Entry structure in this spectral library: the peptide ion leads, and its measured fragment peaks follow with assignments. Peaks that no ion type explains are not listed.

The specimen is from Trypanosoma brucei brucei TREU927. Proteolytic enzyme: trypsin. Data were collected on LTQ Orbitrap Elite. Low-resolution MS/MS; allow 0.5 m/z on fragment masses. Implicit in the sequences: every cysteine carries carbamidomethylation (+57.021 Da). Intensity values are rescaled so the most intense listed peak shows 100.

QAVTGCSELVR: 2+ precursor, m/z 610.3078
274.24 3 y2
282.15 3 b3-NH3
299.23 3 b3
383.21 4 b4-NH3
387.25 3 y3
461.19 8 y8 2+
510.68 3 y9 2+
516.29 2 y4
601.43 100 p-H2O 2+
603.38 5 y5
763.35 3 y6
764.37 1 y6 13C
820.39 10 y7
821.38 3 y7 13C
921.45 11 y8
922.55 2 y8 13C
1020.50 4 y9
Match confidence: confident

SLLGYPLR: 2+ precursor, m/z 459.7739
173.08 60 a2
201.07 79 b2
288.21 14 y2
314.23 27 b3
353.22 8 b4-H2O
359.75 71 y6 2+
371.32 17 b4
385.26 53 y3
450.85 34 p-H2O 2+
534.40 22 b5
548.32 34 y4
605.34 99 y5
606.45 7 y5 13C
718.47 100 y6
719.51 10 y6 13C
Match confidence: confident